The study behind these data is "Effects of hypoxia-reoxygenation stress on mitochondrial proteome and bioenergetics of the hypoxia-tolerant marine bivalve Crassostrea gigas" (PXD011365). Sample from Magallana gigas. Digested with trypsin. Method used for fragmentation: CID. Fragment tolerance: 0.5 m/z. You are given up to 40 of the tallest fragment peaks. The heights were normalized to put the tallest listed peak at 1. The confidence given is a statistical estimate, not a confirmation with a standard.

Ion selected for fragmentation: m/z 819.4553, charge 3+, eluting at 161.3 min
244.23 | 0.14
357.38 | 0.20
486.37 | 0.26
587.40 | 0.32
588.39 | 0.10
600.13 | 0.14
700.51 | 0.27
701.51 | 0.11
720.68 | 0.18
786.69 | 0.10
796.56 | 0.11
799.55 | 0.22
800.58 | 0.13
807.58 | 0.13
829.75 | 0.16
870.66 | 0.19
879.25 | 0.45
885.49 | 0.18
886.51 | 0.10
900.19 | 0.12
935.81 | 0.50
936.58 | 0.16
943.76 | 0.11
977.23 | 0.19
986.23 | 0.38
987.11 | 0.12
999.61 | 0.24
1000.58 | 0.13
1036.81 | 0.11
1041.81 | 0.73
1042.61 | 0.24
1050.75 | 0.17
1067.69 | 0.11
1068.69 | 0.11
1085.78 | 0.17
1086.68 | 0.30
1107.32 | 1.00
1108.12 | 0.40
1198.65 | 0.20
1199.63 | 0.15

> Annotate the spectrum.
244.23 = y2+, 357.38 = y3+, 486.37 = y4+, 587.40 = y5+, 588.39 = y5+ isotope, 600.13 = b13++, 700.51 = y6+, 701.51 = y6+ isotope, 720.68 = b16-H2O++, 786.69 = y15++, 796.56 = b9-H2O+, 799.55 = y7+, 800.58 = y7+ isotope, 829.75 = b18++, 870.66 = y8+, 879.25 = b19++, 885.49 = b10+, 886.51 = b10+ isotope, 900.19 = y18++, 935.81 = b20++, 943.76 = y19++, 977.23 = b21-H2O++, 986.23 = b21++, 999.61 = y9+, 1000.58 = y9+ isotope, 1036.81 = y21++, 1041.81 = b22-H2O++, 1050.75 = b22++, 1085.78 = b12+, 1107.32 = b23++, 1198.65 = b13+, 1199.63 = b13+ isotope

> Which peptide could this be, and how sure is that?
TAIVDASGVASLLSTAEAVITEIPK (99%)

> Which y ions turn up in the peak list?
y2, y3, y4, y5, y6, y7, y8, y9, y15, y18, y19 and y21.